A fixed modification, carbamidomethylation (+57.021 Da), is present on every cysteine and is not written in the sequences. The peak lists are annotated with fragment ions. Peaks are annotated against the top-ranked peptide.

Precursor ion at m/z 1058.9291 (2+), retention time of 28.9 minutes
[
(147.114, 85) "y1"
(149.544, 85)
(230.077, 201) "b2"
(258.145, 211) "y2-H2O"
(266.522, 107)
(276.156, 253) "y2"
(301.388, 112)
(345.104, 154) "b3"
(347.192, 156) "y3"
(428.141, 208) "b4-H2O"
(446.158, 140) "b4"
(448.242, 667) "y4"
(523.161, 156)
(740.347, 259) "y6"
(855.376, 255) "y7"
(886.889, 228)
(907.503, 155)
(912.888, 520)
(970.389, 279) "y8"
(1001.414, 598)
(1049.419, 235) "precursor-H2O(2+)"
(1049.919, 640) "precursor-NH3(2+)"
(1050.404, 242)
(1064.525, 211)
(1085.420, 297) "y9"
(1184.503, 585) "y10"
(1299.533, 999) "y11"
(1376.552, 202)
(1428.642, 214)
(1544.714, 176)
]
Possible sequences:
#1 DNDTENKDVDDDYETAEK at M+1 (prob. 0.90)
Modified residues: none
Source protein: AT-rich interactive domain-containing protein 4A (ARID4A, P29374)
Taxon: Homo sapiens
Measured neutral mass: 2115.844 Da (M+1 peak)

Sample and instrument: Organism(s): Homo sapiens. Conditions of this sample: strain: U2OS; treatment: hydroxyurea; time: 24 h; extract: His10-SUMO-2 conjugate purification (denaturing). Digestion enzyme: trypsin. Fragment ions were generated by HCD.